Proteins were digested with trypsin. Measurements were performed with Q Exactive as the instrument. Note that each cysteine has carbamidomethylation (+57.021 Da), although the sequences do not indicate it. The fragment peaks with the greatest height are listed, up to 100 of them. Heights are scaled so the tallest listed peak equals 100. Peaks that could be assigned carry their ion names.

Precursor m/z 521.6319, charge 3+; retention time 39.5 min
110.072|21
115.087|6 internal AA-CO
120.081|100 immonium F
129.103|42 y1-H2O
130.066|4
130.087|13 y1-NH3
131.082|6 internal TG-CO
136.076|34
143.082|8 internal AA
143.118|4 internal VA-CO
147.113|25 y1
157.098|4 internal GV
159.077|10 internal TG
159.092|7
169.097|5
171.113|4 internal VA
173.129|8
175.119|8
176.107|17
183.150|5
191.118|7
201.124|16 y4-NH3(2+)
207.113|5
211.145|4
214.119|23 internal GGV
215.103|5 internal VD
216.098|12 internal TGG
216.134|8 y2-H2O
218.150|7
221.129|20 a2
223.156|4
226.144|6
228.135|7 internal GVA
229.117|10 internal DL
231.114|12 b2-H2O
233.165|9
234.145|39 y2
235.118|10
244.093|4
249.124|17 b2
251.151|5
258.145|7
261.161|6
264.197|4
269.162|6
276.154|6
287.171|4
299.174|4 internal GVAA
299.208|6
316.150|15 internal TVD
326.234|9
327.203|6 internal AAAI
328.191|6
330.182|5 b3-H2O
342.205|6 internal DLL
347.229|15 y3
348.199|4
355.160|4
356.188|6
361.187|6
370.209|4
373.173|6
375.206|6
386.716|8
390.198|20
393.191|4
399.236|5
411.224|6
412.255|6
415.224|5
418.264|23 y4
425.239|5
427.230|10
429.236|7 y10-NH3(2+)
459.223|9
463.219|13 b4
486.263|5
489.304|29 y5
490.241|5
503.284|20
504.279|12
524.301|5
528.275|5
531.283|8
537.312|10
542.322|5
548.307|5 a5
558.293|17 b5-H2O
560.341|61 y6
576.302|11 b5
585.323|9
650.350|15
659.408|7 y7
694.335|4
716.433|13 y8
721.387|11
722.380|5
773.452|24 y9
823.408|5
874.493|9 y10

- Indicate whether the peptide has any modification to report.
  No, there is none to report.

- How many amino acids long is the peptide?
  Peptide length = 16 residues.

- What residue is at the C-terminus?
  Residue: lysine (K).

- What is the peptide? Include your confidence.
  FTVDLLTGGVAAAISK, 99%

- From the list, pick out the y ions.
  y1, y2, y3, y4, y5, y6, y7, y8, y9 and y10.

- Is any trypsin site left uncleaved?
  No missed cleavages.